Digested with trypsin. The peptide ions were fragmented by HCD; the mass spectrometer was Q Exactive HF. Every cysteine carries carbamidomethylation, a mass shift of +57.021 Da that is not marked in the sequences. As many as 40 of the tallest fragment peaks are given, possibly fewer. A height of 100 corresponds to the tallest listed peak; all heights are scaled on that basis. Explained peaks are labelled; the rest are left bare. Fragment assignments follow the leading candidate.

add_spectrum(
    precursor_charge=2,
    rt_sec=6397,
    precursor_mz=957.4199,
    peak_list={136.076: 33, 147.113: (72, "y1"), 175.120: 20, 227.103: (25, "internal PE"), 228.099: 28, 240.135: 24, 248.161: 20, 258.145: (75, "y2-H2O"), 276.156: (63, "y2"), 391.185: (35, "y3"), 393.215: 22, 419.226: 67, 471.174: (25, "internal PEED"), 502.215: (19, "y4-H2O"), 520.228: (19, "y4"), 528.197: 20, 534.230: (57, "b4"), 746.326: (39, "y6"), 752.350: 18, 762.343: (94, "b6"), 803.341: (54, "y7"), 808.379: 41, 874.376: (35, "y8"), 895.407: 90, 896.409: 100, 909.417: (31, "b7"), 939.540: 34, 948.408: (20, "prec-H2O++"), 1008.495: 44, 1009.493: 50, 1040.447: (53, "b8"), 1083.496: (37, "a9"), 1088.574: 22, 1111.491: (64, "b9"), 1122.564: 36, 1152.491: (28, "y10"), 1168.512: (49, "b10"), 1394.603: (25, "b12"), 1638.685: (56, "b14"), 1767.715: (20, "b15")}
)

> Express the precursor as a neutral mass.
1912.825 Da, found by subtracting 1.00728 from the m/z and multiplying the difference by 2.

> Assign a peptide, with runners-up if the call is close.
{"FRDDLDFMAGPEEDEK": "confident"}

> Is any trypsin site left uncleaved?
1 left uncut: after R2.